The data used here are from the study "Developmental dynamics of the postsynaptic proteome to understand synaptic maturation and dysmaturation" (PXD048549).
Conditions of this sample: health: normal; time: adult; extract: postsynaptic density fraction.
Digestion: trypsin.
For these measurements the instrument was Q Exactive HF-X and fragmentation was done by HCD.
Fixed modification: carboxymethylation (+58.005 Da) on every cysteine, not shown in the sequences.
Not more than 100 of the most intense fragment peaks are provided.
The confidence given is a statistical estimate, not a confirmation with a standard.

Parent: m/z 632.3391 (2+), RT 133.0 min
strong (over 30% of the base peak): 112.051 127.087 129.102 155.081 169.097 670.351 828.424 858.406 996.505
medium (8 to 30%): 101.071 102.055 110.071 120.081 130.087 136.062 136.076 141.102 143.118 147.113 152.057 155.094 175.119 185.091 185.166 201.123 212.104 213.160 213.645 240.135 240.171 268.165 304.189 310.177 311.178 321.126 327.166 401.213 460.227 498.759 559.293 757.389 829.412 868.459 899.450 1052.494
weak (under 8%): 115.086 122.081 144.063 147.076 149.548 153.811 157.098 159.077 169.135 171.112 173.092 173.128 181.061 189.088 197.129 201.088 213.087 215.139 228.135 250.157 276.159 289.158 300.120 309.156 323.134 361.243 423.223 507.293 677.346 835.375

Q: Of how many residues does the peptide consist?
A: Peptide length = 13 residues.

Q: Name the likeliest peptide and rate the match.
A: GPLPAASPATPER (0.99)

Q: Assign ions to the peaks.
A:
ion	m/z
y1	175.119
y3	401.213
y6	670.351
y7	757.389
y8	828.424
y9	899.450
y10	996.505
y10++	498.759
b2	155.081
b3	268.165
b6	507.293
y6-NH3++	327.166
b3-H2O	250.157
a2	127.087
a3	240.171
internal-PAA	240.135
imm E	102.055

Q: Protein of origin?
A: Reticulon (RTN4, F7ICF0, Callithrix jacchus), residues 92 to 104.

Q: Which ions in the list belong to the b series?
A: b2, b3 and b6.